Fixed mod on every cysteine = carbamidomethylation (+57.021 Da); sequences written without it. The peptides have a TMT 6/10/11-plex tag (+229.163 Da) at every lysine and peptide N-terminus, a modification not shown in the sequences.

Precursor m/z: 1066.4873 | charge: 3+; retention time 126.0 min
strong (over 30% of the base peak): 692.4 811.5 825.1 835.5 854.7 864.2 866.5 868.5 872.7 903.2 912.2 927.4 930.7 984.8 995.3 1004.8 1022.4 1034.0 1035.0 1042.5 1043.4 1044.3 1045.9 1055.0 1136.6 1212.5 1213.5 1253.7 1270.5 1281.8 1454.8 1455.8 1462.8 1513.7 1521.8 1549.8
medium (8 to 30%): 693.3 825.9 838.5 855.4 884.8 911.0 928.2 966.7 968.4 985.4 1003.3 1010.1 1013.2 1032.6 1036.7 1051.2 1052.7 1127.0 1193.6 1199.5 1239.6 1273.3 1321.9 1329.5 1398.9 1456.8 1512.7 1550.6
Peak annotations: 692.4: b4+, 693.3: b4+ isotope, 825.1: b14++, 838.5: a6+, 866.5: b6+, 868.5: b15++, 872.7: y16++, 912.2: b16++, 927.4: y8+, 928.2: y8+ isotope, 1013.2: b18-H2O++, 1022.4: b18++, 1042.5: y9+, 1043.4: y9+ isotope, 1127.0: b20-H2O++, 1212.5: y11+, 1253.7: y24++, 1281.8: b23++, 1454.8: b12+, 1455.8: b12+ isotope, 1462.8: y13+, 1512.7: b27++, 1549.8: y14+, 1550.6: y14+ isotope
Candidate: LSFDSSPTSSTDGHSSYGLDSGFCTISR [90%]
Formula: C132[13C]4H206N35[15N]O51S; Intensity explained: 38%; Cleavages seen: 12 of 27; From protein: Cdc42 effector protein 1 (CDC42EP1, Q00587); Location: 138-165; Taxon: Homo sapiens; Precursor neutral mass: 3196.440 Da

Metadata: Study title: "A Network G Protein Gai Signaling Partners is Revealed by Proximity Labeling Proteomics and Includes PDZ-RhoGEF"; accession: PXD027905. The material is from Homo sapiens. The peptides come from proteins digested with trypsin. Which instrument and fragmentation? Orbitrap Fusion and CID. Fragments were measured at unit resolution, so match them within 0.5 m/z.